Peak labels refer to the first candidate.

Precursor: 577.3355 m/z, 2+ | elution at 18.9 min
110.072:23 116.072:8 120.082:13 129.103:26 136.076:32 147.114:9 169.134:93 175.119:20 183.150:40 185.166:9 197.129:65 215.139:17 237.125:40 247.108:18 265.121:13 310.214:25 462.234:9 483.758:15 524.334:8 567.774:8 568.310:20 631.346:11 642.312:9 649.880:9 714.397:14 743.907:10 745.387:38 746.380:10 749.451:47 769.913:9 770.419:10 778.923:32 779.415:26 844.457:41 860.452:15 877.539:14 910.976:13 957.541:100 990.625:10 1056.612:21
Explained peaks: 147.114 (y1), 631.346 (y5), 745.387 (y6), 844.457 (y7), 957.541 (y8), 1056.612 (y9), 197.129 (b2), 310.214 (b3), 129.103 (y1-H2O), 169.134 (a2)
Match: PVLVNNLQEK
Probability: 99%
Modifications: none; Formula: C51H88N14O16; Theoretical neutral mass: 1152.6503 Da; Cleavages seen: 6 of 9; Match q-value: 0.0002; Source protein: Endoribonuclease YbeY (ybeY, A0A1M6A8H4); Residues: 2-11; Observed mass: 1152.656 Da; Order taken from the database: N6-E9

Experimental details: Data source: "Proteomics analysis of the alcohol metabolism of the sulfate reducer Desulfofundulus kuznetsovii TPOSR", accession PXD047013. The sample analysed here came from Desulfofundulus sp. TPOSR. Recorded for this sample: strain: TPOSR (DSM 110707); genome: GCF_011393055.1; material: cells; treatment: lactate (20 mM) as electron donor; time: mid-exponential phase. Cleavage enzyme: trypsin. Instrument: Orbitrap Exploris 480; fragmentation: HCD.